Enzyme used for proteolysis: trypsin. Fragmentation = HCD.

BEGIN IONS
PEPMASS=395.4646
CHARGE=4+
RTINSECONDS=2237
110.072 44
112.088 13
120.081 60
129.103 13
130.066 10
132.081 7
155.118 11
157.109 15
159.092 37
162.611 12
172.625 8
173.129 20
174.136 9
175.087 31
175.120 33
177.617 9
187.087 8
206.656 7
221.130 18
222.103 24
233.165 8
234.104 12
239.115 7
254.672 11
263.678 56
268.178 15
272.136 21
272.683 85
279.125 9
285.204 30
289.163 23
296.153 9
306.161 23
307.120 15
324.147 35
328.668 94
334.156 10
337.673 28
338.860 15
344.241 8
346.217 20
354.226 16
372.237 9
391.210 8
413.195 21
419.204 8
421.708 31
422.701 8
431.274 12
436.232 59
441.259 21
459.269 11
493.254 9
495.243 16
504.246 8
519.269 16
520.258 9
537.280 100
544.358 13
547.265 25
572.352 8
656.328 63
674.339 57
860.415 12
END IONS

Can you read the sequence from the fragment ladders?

Precursor m/z 395.4646 at 4+ works out to 1577.829 Da neutral mass.

y fragments, read from the C-terminus, starting with one water and one proton (19.018):
y1 175.120: +156.102 = R
y2 289.163: +114.043 = N
y3 436.232: +147.069 = F
y4 537.280: +101.048 = T
y5 674.339: +137.059 = H
y6 860.415: +186.076 = W
Subtracting the last y ion from MH+: 718.42 = a gap of unknown composition

Series: b; read from: N-terminus; start: a proton (1.007):
b2 285.204: +284.197 = a gap that could be K + R
b3 372.237: +87.033 = S
b4 459.269: +87.032 = S
b5 572.352: +113.083 = L/I

Across the two ladders, b 572.352 to the complement of y 860.415: 147.08 = F

Together the steps give [284.197]SSLFWHTFNR, with each open stretch written as its mass. L is written for L/I.

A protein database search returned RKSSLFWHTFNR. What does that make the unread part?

RK weighs 284.196, for the gap of 284.197.
The whole peptide comes to 1577.822 Da, against 1577.829 measured.

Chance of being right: 0.99
What each peak is:
m/z 110.072: imm H
m/z 112.088: imm R-NH3
m/z 120.081: imm F
m/z 157.109: y1-H2O
m/z 159.092: imm W
m/z 175.120: y1
m/z 177.617: b3-H2O++
m/z 221.130: b4-H2O++
m/z 239.115: internal HT
m/z 268.178: b2-NH3
m/z 272.136: y2-NH3
m/z 285.204: b2
m/z 289.163: y2
m/z 296.153: internal WH-CO
m/z 306.161: internal FW-CO
m/z 324.147: internal WH
m/z 328.668: y5-H2O++
m/z 334.156: internal FW
m/z 337.673: y5++
m/z 344.241: a3
m/z 354.226: b3-H2O
m/z 372.237: b3
m/z 391.210: p-NH3++++
m/z 419.204: y3-NH3
m/z 421.708: y6-H2O++
m/z 431.274: a4
m/z 436.232: y3
m/z 441.259: b4-H2O
m/z 459.269: b4
m/z 495.243: y7-H2O++
m/z 504.246: y7++
m/z 519.269: y4-H2O
m/z 520.258: y4-NH3
m/z 537.280: y4
m/z 544.358: a5
m/z 572.352: b5
m/z 656.328: y5-H2O
m/z 674.339: y5
m/z 860.415: y6